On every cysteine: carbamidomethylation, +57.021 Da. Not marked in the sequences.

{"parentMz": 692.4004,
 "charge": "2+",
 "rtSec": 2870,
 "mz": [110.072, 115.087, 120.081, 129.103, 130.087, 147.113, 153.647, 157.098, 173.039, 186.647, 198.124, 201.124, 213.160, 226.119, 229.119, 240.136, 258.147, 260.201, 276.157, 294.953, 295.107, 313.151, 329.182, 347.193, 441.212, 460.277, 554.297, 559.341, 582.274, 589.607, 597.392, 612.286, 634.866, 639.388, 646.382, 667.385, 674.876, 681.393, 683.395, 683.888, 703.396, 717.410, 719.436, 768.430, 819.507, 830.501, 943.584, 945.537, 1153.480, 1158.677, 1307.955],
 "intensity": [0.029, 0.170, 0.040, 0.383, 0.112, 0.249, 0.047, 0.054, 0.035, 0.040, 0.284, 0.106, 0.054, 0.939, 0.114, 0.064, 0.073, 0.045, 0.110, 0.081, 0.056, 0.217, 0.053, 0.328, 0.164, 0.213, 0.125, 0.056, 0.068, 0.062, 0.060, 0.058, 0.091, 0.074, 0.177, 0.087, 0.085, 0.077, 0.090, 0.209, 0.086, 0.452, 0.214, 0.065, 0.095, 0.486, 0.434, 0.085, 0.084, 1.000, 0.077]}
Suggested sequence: PQSQLLASVIAEK [0.99]
PTMs: none | Formula: C61H106N16O20 | Theoretical neutral mass: 1382.7769 Da | Share of listed intensity explained: 76% | Measured neutral mass: 1382.786 Da | Stretches of unproven order: P1-Q2
Marked peaks:
129.103	y1-H2O
130.087	y1-NH3
147.113	y1
198.124	a2
213.160	VI internal
226.119	b2
258.147	y2-H2O
276.157	y2
313.151	b3
329.182	y3-H2O
347.193	y3
441.212	b4
460.277	y4
554.297	b5
559.341	y5
634.866	y12-H2O^2
639.388	a6
646.382	y6
667.385	b6
683.395	precursor-H2O^2
683.888	precursor-NH3^2
717.410	y7
830.501	y8
943.584	y9
1158.677	y11

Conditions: The sample was sourced from Homo sapiens. Which fragmentation method? HCD.